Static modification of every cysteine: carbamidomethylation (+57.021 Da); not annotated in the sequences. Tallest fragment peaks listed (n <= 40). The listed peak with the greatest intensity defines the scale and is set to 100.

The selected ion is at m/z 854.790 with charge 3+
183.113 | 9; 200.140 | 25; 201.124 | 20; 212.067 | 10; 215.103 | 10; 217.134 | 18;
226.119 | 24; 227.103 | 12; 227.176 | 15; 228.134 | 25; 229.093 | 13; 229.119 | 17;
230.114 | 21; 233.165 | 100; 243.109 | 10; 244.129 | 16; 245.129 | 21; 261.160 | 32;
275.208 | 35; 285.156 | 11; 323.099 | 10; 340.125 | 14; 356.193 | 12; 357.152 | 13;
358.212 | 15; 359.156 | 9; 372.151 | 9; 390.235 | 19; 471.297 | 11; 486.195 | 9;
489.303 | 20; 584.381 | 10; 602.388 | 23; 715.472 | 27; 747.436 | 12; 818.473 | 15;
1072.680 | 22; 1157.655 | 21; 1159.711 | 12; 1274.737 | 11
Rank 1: FINNQEAGSVDLDSPFILLVDKK
P(correct): 90%
Formula: C116H184N28O37 | Theoretical neutral mass: 2561.3377 Da | Intensity explained: 77% | Backbone bonds with an ion: 9 of 22 | Neutral mass: 2561.348 Da | Specificity: one end was not made by the enzyme | Residues the ladder does not order: F1-I2, N3-L12, P15-I17
Annotated peaks:
233.165	a2
275.208	y2
261.160	b2
715.472	y6
228.134	internal IN
200.140	internal IN-CO
602.388	y5
1072.680	y9
245.129	internal PF
489.303	y4
201.124	internal DL-CO
390.235	y3
217.134	internal PF-CO
229.119	internal DL
244.129	internal DK
358.212	internal PFI
227.176	internal IL
357.152	internal NNQ
229.093	internal NN
1159.711	y10
471.297	y4-H2O
1274.737	y11
215.103	internal VD
584.381	y5-H2O
243.109	internal NQ
486.195	internal NNQE
372.151	internal NQE
359.156	internal GSVD

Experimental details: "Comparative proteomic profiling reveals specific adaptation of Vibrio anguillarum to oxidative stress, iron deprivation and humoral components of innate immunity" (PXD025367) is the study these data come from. Sample source (organism): Vibrio anguillarum. The protein sample was treated with trypsin for digestion. The instrument was Q Exactive, and the fragmentation method was HCD.